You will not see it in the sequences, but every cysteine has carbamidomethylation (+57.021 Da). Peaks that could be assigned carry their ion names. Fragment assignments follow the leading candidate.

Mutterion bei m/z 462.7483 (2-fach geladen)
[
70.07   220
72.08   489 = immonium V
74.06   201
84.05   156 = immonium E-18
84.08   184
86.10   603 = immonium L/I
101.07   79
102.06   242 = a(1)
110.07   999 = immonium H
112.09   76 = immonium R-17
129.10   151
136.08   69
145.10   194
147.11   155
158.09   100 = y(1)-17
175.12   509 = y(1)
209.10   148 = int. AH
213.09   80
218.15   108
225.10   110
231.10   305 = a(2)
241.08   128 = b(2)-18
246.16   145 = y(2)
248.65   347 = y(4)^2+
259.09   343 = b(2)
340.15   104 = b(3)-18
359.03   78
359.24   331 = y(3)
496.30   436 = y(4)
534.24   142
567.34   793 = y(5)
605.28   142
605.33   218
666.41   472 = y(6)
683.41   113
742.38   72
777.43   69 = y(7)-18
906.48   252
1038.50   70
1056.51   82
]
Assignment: EEVAHLAR [confident, 99%]
Modified residues: none
Explained intensity: 71%
Bond coverage: 6 of 7
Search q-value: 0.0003
Species: Streptomyces rimosus
Precursor neutral mass: 923.482 Da

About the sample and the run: The sample was obtained from Streptomyces rimosus subsp. rimosus. Conditions of this sample: material: cells. Cleaved with trypsin. Acquisition was done on Q Exactive HF. These are deconvoluted peaks, so an ion of higher charge, the precursor included, can appear at its 1+ m/z.